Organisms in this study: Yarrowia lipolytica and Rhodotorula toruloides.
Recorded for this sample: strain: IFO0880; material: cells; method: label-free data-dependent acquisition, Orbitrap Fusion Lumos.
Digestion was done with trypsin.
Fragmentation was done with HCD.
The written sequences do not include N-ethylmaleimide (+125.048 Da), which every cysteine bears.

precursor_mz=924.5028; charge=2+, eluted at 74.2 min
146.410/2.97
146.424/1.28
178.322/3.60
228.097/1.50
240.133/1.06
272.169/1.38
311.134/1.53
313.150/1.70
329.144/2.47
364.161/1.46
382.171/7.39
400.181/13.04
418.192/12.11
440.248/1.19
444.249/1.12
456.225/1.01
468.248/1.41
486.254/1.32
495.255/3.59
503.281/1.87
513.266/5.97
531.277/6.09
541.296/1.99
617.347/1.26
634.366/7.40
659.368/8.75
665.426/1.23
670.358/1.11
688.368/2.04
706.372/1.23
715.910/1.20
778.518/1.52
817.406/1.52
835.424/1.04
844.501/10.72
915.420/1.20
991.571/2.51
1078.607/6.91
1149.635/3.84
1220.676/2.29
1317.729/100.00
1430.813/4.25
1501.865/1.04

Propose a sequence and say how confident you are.
SSATAIPAASFPLPPPAPR, probability 99%

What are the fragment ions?
y(13) at 1317.729 | b(5)-H2O at 400.181 | b(5) at 418.192 | y(8) at 844.501 | y(13)++ at 659.368 | y(6) at 634.366 | y(10) at 1078.607 | b(6) at 531.277 | b(6)-H2O at 513.266 | y(14) at 1430.813 | y(11) at 1149.635 | y(9) at 991.571 | b(4)-H2O at 329.144 | y(12) at 1220.676 | a(6) at 503.281 | b(3)-H2O at 228.097 | y(2) at 272.169 | y(14)++ at 715.910 | internal PAA at 240.133

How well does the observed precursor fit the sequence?
The expected m/z is 924.5043, making the error -1.7 ppm.

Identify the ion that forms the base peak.
The m/z 1317.729 peak is y(13), meaning the last 13 residues (PAASFPLPPPAPR), charge 1+.